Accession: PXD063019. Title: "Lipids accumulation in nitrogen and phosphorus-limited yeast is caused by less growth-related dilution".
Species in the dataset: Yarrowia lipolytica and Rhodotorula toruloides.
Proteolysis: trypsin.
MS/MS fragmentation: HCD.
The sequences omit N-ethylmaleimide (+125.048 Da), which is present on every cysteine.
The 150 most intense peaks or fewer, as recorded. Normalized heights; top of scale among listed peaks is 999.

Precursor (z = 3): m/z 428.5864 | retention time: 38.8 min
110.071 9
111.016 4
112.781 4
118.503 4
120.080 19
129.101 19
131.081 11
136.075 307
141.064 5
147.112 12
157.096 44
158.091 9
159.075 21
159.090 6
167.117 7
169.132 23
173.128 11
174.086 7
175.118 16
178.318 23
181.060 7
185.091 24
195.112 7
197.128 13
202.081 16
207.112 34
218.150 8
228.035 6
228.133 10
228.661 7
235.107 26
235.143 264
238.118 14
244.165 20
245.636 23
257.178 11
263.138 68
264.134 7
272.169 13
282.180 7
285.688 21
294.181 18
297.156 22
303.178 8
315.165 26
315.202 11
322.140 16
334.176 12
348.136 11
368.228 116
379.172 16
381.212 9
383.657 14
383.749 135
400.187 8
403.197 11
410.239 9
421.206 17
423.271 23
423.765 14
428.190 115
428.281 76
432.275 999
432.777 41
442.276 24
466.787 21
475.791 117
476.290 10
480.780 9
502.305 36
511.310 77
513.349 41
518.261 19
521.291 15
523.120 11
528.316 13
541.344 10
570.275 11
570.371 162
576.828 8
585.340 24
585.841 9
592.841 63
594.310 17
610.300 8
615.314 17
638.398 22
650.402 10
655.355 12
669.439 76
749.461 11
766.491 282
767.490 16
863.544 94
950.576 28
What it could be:
1. VYASPPVGPLRK | firm
Modifications: none; Elemental formula: C60H98N16O15; Precursor mass error: -1.9 ppm; Matched intensity: 78%; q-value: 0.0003; Observed mass: 1282.737 Da
Peaks accounted for: 147.112 y(1) | 513.349 y(4) | 257.178 y(4)^2+ | 570.371 y(5) | 285.688 y(5)^2+ | 669.439 y(6) | 766.491 y(7) | 383.749 y(7)^2+ | 863.544 y(8) | 432.275 y(8)^2+ | 950.576 y(9) | 475.791 y(9)^2+ | 511.310 y(10)^2+ | 592.841 y(11)^2+ | 263.138 b(2) | 334.176 b(3) | 421.206 b(4) | 518.261 b(5) | 615.314 b(6) | 129.101 y(1)-H2O | 749.461 y(7)-NH3 | 423.765 y(8)-NH3^2+ | 466.787 y(9)-H2O^2+ | 502.305 y(10)-H2O^2+ | 403.197 b(4)-H2O | 235.143 a(2) | 131.081 internal AS-CO | 141.064 internal AS-H2O | 157.096 internal VG | 159.075 internal AS | 167.117 internal PP-CO | 169.132 internal PV-CO | 185.091 internal SP | 195.112 internal PP | 197.128 internal PV | 207.112 internal YA-CO | 235.107 internal YA | 294.181 internal PPV | 322.140 internal YAS | 381.212 internal SPPV | 136.075 imm(Y) | 432.777 y(8)^2+ M+1 | 476.290 y(9)^2+ M+1 | 767.490 y(7) M+1